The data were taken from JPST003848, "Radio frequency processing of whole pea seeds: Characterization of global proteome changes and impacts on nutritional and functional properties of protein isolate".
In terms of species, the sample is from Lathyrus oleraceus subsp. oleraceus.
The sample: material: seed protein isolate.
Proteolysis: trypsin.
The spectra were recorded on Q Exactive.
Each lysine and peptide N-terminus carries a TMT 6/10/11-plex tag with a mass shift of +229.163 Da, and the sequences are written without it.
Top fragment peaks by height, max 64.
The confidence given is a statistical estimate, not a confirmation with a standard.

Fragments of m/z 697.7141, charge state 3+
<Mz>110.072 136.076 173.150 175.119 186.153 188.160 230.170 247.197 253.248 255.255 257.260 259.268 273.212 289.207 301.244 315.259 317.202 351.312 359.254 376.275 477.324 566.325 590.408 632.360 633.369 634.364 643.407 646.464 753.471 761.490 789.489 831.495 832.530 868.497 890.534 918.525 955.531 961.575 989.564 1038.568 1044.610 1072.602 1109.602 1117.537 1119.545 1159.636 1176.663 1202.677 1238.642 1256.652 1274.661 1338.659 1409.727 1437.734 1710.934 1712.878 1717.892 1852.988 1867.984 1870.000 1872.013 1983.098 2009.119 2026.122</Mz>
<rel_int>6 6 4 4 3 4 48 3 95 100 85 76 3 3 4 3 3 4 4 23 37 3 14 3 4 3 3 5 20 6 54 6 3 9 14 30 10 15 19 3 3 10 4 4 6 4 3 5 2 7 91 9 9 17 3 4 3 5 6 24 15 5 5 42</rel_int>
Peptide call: SKDEAM[+15.9949]SDYITK (confidence 0.99)
Modified residues: oxidation on M6 | Elemental formula: C82[13C]12H154N17[15N]3O30S | Error: +1.5 ppm | Bond coverage: 10 of 11 | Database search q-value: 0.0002 | Order not shown by the fragments: K2-D3
Peak labels: 376.275 [y1]; 477.324 [y2]; 590.408 [y3]; 753.471 [y4]; 868.497 [y5]; 955.531 [y6]; 317.202 [b1]; 789.489 [b3]; 918.525 [b4]; 989.564 [b5]; 1338.659 [b8]; 1038.568 [y7-CH4SO]; 1109.602 [y8-CH4SO]; 1238.642 [y9-CH4SO]; 1710.934 [y11-CH4SO]; 1072.602 [b6-CH4SO]; 1159.636 [b7-CH4SO]; 1274.661 [b8-CH4SO]; 1437.734 [b9-CH4SO]; 289.207 [a1]; 646.464 [a2]; 761.490 [a3]; 890.534 [a4]; 961.575 [a5]; 136.076 [imm Y]; 230.170 [whole tag]